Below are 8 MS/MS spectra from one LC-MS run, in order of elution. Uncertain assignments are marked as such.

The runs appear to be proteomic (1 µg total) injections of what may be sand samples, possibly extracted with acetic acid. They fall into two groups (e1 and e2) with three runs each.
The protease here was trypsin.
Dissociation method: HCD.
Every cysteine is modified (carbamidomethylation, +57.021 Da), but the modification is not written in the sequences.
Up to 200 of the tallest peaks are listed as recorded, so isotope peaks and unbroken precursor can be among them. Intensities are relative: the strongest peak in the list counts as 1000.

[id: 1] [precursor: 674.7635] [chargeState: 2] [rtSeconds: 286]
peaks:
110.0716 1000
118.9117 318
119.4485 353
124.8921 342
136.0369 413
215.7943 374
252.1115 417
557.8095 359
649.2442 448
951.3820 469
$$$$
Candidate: NHGHHGHDDAHD (low, 60%)
Fragment ions:
110.0716  imm. H
252.1115  b2+

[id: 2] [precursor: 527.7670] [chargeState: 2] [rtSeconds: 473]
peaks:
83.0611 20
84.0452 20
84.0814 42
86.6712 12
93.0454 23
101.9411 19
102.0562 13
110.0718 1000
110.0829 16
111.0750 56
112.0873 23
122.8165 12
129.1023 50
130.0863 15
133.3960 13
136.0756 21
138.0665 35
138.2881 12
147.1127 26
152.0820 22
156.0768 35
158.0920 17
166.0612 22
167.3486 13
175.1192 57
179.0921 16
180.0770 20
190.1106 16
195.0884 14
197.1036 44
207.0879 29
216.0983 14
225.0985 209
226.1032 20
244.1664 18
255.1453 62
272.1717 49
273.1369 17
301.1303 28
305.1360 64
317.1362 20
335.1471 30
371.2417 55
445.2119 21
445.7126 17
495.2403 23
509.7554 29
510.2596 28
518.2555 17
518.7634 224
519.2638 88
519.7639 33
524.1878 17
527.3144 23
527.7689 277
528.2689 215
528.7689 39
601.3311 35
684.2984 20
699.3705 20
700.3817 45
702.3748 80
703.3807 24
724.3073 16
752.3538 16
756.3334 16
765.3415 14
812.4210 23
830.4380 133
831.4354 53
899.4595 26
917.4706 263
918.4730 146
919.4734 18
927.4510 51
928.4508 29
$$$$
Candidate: HSQTTEVPR (high, 99%)
Fragment ions:
84.0452  imm. E-H2O
102.0562  imm. E
110.0718  imm. H
111.0750  imm. H 13C
112.0873  imm. R-NH3
158.0920  y1-NH3+
175.1192  y1+
197.1036  a2+
207.0879  b2-H2O+
216.0983  int SQ
225.0985  b2+
226.1032  b2+ 13C
255.1453  y2-NH3+
272.1717  y2+
335.1471  b3-H2O+
371.2417  y3+
518.7634  parent-H2O++
519.2638  parent-H2O++ 13C
519.7639  parent-H2O++ 13C2
527.7689  parent++
528.2689  parent++ 13C
528.7689  parent++ 13C2
601.3311  y5+
684.2984  b6+
702.3748  y6+
703.3807  y6+ 13C
812.4210  y7-H2O+
830.4380  y7+
831.4354  y7+ 13C
899.4595  y8-H2O+
917.4706  y8+
918.4730  y8+ 13C
919.4734  y8+ 13C2

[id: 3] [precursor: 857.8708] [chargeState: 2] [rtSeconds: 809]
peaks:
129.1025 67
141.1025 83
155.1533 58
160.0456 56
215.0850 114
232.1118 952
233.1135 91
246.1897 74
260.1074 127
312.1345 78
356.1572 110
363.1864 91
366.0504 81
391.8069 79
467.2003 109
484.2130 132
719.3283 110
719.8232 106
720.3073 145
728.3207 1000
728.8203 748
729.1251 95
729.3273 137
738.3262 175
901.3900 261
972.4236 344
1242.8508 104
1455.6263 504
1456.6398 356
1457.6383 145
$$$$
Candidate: CVPGSNQAYSSSNSEK (fairly high, 90%)
Fragment ions:
129.1025  y1-H2O+
232.1118  a2+
233.1135  a2+ 13C
260.1074  b2+
356.1572  int PGSN
363.1864  y3+
484.2130  int PGSNQ
720.3073  y7-H2O+
728.3207  y14++
728.8203  y14++ 13C
729.3273  y14++ 13C2
738.3262  y7+
901.3900  y8+
972.4236  y9+
1455.6263  y14+
1456.6398  y14+ 13C
1457.6383  y14+ 13C2

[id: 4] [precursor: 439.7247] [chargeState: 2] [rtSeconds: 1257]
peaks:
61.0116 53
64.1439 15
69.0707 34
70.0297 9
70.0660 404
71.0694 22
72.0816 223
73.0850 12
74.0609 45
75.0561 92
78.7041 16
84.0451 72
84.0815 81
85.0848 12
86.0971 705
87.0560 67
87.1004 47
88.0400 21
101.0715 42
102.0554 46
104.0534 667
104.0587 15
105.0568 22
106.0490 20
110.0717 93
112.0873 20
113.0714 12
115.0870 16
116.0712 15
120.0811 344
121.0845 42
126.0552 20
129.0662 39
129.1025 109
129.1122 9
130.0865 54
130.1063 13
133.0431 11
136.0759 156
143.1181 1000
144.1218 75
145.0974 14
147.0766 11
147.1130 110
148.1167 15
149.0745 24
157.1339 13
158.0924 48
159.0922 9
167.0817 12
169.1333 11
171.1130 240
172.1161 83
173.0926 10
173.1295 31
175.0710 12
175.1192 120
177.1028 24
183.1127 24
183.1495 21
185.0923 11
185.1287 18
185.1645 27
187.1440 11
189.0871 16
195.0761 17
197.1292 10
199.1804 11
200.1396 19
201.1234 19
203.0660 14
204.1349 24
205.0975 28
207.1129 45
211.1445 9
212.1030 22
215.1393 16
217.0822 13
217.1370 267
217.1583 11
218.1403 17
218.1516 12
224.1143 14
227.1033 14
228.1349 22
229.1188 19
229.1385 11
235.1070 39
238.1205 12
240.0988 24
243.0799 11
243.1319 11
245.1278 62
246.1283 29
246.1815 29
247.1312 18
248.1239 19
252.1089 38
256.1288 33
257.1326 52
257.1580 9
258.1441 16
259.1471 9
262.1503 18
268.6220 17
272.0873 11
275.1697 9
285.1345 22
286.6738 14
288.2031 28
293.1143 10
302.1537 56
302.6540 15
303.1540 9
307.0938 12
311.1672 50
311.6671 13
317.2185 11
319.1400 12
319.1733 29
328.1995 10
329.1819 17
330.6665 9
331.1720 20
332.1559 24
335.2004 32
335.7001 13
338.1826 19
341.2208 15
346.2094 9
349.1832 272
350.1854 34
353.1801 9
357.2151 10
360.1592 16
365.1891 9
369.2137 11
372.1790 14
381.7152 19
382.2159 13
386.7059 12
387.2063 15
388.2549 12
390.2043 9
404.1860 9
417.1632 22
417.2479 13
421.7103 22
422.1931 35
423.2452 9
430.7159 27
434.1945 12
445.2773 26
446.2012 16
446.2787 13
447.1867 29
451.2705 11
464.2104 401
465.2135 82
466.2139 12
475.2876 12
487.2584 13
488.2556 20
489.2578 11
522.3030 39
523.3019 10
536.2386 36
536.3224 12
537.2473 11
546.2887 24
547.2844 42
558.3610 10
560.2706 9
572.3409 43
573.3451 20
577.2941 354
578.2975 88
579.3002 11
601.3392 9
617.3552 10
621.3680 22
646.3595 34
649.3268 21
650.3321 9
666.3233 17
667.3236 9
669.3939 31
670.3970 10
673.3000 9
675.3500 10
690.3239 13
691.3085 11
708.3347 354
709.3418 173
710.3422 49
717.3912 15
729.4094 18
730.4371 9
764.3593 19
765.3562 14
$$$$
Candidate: GIMIDSSR (high, 99%)
Fragment ions:
86.0971  imm. L/I
87.1004  imm. L/I 13C
88.0400  imm. D
104.0534  imm. M
105.0568  imm. M 13C
112.0873  imm. R-NH3
129.1122  imm. R
143.1181  a2+
144.1218  a2+ 13C
147.0766  int SS-CO
158.0924  y1-NH3+
171.1130  b2+
175.0710  int SS
175.1192  y1+
201.1234  int ID-CO
203.0660  int DS
229.1188  int ID
245.1278  y2-NH3+
262.1503  y2+
302.1537  b3+
303.1540  b3+ 13C
331.1720  y3-H2O+
332.1559  y3-NH3+
349.1832  y3+
350.1854  y3+ 13C
360.1592  int MID
430.7159  parent-H2O++
446.2012  y4-H2O+
447.1867  y4-NH3+
464.2104  y4+
465.2135  y4+ 13C
466.2139  y4+ 13C2
560.2706  y5-NH3+
577.2941  y5+
578.2975  y5+ 13C
579.3002  y5+ 13C2
690.3239  y6-H2O+
691.3085  y6-NH3+
708.3347  y6+
709.3418  y6+ 13C
710.3422  y6+ 13C2

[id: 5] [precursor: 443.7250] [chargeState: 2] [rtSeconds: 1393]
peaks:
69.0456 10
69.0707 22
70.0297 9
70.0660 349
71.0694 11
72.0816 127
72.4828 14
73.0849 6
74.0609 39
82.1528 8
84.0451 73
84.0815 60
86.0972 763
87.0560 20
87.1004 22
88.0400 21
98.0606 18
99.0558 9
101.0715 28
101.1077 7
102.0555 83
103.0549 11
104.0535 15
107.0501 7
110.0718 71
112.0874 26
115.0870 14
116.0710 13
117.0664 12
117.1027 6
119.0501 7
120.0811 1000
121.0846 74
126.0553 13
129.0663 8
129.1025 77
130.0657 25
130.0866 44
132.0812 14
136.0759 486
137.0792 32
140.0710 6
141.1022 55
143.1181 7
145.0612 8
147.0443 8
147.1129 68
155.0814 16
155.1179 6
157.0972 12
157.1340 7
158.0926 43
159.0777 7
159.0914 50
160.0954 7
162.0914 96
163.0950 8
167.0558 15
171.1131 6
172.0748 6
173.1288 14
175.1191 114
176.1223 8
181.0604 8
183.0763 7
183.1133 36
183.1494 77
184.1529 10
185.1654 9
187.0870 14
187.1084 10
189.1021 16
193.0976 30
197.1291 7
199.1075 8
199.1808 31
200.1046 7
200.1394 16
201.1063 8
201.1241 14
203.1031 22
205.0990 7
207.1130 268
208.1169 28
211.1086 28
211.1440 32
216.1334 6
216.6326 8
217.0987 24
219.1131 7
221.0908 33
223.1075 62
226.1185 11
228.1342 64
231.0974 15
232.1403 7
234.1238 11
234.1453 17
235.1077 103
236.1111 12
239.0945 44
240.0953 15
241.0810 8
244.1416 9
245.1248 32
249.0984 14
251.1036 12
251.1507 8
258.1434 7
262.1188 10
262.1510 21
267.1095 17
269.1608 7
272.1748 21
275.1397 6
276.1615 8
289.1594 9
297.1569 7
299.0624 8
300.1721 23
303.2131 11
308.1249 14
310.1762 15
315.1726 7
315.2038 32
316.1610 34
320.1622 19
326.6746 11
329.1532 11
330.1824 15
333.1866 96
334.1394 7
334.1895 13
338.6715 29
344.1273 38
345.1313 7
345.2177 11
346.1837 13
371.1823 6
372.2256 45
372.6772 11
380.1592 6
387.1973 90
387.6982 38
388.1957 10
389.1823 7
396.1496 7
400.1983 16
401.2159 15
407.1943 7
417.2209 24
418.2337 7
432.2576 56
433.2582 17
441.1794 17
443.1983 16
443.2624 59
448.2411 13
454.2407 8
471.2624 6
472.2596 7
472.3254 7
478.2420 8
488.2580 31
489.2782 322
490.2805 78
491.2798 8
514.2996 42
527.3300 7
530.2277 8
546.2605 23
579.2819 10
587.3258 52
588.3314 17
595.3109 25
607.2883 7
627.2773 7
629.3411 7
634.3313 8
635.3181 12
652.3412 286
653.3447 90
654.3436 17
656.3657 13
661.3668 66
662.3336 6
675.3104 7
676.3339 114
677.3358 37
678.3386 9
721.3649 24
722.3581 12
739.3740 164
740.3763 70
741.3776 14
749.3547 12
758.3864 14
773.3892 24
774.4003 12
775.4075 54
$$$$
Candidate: FSYGVASR (high, 99%)
Fragment ions:
72.0816  imm. V
73.0849  imm. V 13C
112.0874  imm. R-NH3
120.0811  imm. F
121.0846  imm. F 13C
129.1025  int GV-CO
136.0759  imm. Y
137.0792  imm. Y 13C
143.1181  int VA-CO
157.0972  int GV
158.0926  y1-NH3+
159.0777  int AS
171.1131  int VA
175.1191  y1+
176.1223  y1+ 13C
193.0976  int YG-CO
207.1130  a2+
208.1169  a2+ 13C
216.6326  y4++
217.0987  b2-H2O+
221.0908  int YG
223.1075  int SY-CO
228.1342  int GVA
235.1077  b2+
236.1111  b2+ 13C
244.1416  y2-H2O+
245.1248  y2-NH3+
251.1036  int SY
258.1434  int VAS
262.1510  y2+
308.1249  int SYG
316.1610  y3-NH3+
320.1622  int YGV
326.6746  y6++
333.1866  y3+
334.1895  y3+ 13C
380.1592  b3-H2O+
407.1943  int SYGV
432.2576  y4+
433.2582  y4+ 13C
471.2624  y5-H2O+
489.2782  y5+
490.2805  y5+ 13C
491.2798  y5+ 13C2
607.2883  b6-H2O+
634.3313  y6-H2O+
635.3181  y6-NH3+
652.3412  y6+
653.3447  y6+ 13C
654.3436  y6+ 13C2
721.3649  y7-H2O+
739.3740  y7+
740.3763  y7+ 13C
741.3776  y7+ 13C2

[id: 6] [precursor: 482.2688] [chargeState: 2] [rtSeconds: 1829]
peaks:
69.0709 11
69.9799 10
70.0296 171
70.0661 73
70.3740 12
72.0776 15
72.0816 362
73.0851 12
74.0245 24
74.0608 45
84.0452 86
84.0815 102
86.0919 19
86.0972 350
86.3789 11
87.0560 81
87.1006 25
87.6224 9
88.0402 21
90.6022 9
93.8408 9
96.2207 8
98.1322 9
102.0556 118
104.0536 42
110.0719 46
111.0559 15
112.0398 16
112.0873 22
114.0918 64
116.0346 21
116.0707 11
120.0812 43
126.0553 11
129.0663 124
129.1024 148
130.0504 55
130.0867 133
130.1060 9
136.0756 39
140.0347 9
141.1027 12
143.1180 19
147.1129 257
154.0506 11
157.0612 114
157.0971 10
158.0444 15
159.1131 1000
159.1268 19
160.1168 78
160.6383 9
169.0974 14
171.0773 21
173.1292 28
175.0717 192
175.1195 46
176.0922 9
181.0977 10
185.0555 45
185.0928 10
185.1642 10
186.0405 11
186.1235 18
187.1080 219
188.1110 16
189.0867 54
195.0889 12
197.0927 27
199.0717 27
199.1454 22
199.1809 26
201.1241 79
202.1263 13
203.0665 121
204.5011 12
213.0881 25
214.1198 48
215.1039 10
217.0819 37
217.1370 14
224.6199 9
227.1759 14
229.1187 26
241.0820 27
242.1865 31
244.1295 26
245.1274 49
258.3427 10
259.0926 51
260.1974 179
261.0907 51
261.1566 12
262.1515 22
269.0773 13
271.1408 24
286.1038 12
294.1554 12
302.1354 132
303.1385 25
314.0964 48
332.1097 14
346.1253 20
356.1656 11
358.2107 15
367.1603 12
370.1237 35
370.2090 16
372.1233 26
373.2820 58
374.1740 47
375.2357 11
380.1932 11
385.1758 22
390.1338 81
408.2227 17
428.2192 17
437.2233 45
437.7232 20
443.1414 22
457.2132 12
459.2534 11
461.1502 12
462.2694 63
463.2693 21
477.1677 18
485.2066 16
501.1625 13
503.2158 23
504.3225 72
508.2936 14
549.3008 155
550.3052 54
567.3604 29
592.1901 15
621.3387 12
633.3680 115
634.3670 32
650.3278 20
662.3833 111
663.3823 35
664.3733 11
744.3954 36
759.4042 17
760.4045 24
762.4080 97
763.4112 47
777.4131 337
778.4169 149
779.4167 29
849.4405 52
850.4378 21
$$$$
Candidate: SVGVNVFNK (high, 98%)
Fragment ions:
72.0816  imm. V
73.0851  imm. V 13C
84.0815  imm. K-NH3
87.0560  imm. N
120.0812  imm. F
129.1024  y1-H2O+
130.0867  y1-NH3+
130.1060  y1-H2O+ 13C
147.1129  y1+
159.1131  a2+
160.1168  a2+ 13C
169.0974  b2-H2O+
187.1080  b2+
188.1110  b2+ 13C
244.1295  b3+
261.1566  y2+
271.1408  int GVN
370.2090  int VGVN
408.2227  y3+
621.3387  y5+
760.4045  y7-NH3+

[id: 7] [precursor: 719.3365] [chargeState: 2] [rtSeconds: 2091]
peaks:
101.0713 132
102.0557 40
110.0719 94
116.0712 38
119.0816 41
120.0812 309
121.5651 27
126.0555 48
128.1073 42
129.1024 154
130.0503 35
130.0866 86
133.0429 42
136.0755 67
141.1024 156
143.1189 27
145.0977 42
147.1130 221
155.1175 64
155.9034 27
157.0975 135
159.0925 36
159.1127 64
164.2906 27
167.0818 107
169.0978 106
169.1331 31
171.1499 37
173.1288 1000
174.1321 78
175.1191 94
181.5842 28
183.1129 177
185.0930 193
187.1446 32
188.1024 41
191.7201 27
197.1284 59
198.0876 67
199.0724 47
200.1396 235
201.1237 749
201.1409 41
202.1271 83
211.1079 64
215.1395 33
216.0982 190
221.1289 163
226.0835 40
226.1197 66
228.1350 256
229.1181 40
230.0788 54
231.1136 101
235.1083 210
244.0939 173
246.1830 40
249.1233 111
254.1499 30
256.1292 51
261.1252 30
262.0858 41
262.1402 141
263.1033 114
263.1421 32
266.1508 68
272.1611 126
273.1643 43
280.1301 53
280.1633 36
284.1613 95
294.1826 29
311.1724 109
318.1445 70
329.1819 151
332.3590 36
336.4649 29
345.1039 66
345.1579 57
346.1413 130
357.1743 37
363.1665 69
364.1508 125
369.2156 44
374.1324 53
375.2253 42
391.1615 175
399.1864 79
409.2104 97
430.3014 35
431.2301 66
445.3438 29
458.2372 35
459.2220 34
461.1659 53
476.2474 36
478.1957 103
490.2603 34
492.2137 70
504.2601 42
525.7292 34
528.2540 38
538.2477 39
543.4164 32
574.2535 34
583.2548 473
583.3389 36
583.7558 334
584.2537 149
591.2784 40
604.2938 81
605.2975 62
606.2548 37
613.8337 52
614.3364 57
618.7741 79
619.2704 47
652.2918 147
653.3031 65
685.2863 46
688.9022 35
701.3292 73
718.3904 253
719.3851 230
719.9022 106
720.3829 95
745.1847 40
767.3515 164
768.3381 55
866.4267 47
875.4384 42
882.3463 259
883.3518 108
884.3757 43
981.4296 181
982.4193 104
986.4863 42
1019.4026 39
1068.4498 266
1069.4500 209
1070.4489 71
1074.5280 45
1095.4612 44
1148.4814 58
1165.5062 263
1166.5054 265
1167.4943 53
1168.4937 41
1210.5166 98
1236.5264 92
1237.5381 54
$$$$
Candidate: NLDNDVYGGDLDK (fairly high, 90%)
Fragment ions:
129.1024  y1-H2O+
130.0866  y1-NH3+
136.0755  imm. Y
147.1130  y1+
200.1396  a2+
201.1409  a2+ 13C
211.1079  b2-NH3+
228.1350  b2+
262.1402  y2+
263.1421  y2+ 13C
375.2253  y3+
604.2938  y6+
605.2975  y6+ 13C
653.3031  y12-H2O++
767.3515  y7+
866.4267  y8+
1210.5166  y11+
Likely co-fragmented peptide: SIAPSVDDNEFDK (2+), giving b2+ 201.1237, b3+ 272.1611, b4+ 369.2156, y3+ 409.2104, y4+ 538.2477, y5+ 652.2918, y7+ 882.3463, y9+ 1068.4498, y10+ 1165.5062

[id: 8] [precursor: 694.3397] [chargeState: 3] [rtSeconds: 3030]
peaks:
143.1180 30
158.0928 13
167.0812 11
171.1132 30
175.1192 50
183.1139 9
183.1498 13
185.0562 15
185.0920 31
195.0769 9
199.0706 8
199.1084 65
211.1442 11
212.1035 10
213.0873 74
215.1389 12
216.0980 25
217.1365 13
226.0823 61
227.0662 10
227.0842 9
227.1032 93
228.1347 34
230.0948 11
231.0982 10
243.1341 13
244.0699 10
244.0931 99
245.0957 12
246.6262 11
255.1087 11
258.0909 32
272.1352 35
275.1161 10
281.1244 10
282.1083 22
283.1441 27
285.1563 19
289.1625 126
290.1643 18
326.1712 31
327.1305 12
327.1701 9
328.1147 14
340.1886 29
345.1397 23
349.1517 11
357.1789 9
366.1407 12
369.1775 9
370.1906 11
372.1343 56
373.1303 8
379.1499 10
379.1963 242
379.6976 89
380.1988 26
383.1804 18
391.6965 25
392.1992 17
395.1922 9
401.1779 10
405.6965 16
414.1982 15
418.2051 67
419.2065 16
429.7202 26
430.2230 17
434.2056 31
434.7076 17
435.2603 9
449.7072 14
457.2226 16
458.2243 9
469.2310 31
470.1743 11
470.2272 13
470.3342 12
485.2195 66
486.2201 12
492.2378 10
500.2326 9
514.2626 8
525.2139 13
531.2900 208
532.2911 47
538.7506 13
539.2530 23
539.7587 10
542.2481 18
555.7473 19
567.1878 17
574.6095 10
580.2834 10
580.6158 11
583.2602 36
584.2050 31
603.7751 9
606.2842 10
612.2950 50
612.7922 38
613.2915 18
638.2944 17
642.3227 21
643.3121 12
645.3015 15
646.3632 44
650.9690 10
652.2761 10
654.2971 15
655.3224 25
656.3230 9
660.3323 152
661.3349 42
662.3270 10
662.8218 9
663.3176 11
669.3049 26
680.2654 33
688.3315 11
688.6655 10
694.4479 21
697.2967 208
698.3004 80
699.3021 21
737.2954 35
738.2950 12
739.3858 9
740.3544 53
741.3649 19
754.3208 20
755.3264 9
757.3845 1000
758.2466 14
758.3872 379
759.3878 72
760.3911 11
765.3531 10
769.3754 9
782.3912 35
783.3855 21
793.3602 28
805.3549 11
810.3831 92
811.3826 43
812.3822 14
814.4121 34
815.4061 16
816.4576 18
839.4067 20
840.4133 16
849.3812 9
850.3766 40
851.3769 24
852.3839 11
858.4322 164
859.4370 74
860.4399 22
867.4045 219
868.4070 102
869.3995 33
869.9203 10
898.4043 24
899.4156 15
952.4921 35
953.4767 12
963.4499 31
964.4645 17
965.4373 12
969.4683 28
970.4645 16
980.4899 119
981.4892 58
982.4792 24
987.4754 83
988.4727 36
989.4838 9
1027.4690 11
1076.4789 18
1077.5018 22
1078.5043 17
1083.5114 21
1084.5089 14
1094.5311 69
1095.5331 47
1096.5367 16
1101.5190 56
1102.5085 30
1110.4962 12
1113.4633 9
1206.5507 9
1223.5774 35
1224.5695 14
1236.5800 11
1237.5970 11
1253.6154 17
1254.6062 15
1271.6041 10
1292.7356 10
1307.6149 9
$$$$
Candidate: IPDPCNIGLNETPEIENR (high, 98%)
Fragment ions:
143.1180  int IG-CO
158.0928  y1-NH3+
171.1132  int IG
175.1192  y1+
183.1498  a2+
185.0920  int PD-CO
199.1084  int TP
211.1442  b2+
213.0873  int PD
215.1389  int EI-CO
216.0980  int NE-CO
226.0823  int NE-H2O
227.0842  int NE-H2O 13C
227.1032  int PE
228.1347  int NI
230.0948  int PC-CO
231.0982  int ET
243.1341  int EI
244.0931  int NE
245.0957  int NE 13C
258.0909  int PC
272.1352  y2-NH3+
285.1563  int NIG
289.1625  y2+
290.1643  y2+ 13C
326.1712  b3+
327.1305  int NET-H2O
340.1886  int PEI
345.1397  int NET
357.1789  int LNE
370.1906  y6-H2O++
372.1343  int PCN
379.1963  y6++
379.6976  y6++ 13C
380.1988  y6++ 13C2
401.1779  y3-NH3+
414.1982  int GLNE
418.2051  y3+
419.2065  y3+ 13C
429.7202  y7++
430.2230  y7++ 13C
458.2243  int LNET
469.2310  int PEIE
470.1743  int PDPC
485.2195  int PCNI
486.2201  int EIEN
514.2626  y4-NH3+
531.2900  y4+
532.2911  y4+ 13C
583.2602  b5+
642.3227  y5-H2O+
643.3121  y5-NH3+
655.3224  int PCNIGL
656.3230  int PCNIGL 13C
660.3323  y5+
661.3349  y5+ 13C
669.3049  a6+
680.2654  b6-NH3+
688.3315  parent-H2O+++
688.6655  parent-H2O+++ 13C
697.2967  b6+
698.3004  b6+ 13C
699.3021  b6+ 13C2
740.3544  y6-NH3+
757.3845  y6+
758.3872  y6+ 13C
759.3878  y6+ 13C2
760.3911  y6+ 13C3
782.3912  a7+
793.3602  b7-NH3+
810.3831  b7+
811.3826  b7+ 13C
812.3822  b7+ 13C2
839.4067  a8+
840.4133  a8+ 13C
850.3766  b8-NH3+
851.3769  b8-NH3+ 13C
852.3839  b8-NH3+ 13C2
858.4322  y7+
859.4370  y7+ 13C
860.4399  y7+ 13C2
867.4045  b8+
868.4070  b8+ 13C
952.4921  a9+
969.4683  y8-H2O+
970.4645  y8-H2O+ 13C
980.4899  b9+
981.4892  b9+ 13C
987.4754  y8+
988.4727  y8+ 13C
989.4838  y8+ 13C2
1077.5018  b10-NH3+
1078.5043  b10-NH3+ 13C
1083.5114  y9-H2O+
1084.5089  y9-H2O+ 13C
1094.5311  b10+
1095.5331  b10+ 13C
1096.5367  b10+ 13C2
1101.5190  y9+
1206.5507  b11-NH3+
1223.5774  b11+
1253.6154  y11-H2O+